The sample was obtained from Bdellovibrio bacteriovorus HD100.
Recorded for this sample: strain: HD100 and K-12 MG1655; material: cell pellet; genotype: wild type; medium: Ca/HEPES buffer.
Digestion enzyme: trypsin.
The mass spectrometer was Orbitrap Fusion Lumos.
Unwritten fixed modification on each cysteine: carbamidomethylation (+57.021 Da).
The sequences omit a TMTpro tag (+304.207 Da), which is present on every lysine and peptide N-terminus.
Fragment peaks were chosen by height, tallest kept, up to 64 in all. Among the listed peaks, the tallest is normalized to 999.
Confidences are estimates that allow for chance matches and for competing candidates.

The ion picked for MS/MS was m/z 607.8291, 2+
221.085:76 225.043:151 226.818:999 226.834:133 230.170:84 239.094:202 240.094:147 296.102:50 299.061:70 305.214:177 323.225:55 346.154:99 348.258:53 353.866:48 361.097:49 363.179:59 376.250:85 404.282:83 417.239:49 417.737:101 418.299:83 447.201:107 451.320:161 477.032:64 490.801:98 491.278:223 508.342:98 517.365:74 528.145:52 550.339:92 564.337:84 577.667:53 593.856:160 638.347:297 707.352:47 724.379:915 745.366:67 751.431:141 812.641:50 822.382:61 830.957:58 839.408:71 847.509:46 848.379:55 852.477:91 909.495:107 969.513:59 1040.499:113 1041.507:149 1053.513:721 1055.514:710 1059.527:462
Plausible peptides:
1) ADFLTGMR - 99%
Mods: only the fixed ones; Theoretical neutral mass: 1213.6450 Da; Precursor mass error: -1.1 ppm; Share of listed intensity explained: 30%; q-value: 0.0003; Taxon: Bdellovibrio bacteriovorus; Precursor neutral mass: 1213.644 Da
Annotation:
221.085 76 ?
225.043 151 ?
226.818 999 ?
226.834 133 ?
230.170 84 ?
239.094 202 ?
240.094 147 ?
296.102 50 ?
299.061 70 ?
305.214 177 cleaved tag
323.225 55 ?
346.154 99 y3-NH3
348.258 53 a1
353.866 48 ?
361.097 49 ?
363.179 59 y3
376.250 85 b1
404.282 83 ?
417.239 49 ?
417.737 101 ?
418.299 83 ?
447.201 107 y4-NH3
451.320 161 ?
477.032 64 ?
490.801 98 ?
491.278 223 b2
508.342 98 ?
517.365 74 ?
528.145 52 ?
550.339 92 ?
564.337 84 ?
577.667 53 ?
593.856 160 ?
638.347 297 b3
707.352 47 y6-NH3
724.379 915 y6
745.366 67 ?
751.431 141 b4
812.641 50 ?
822.382 61 y7-NH3
830.957 58 ?
839.408 71 y7
847.509 46 ?
848.379 55 ?
852.477 91 b5
909.495 107 b6
969.513 59 ?
1040.499 113 ?
1041.507 149 ?
1053.513 721 ?
1055.514 710 ?
1059.527 462 ?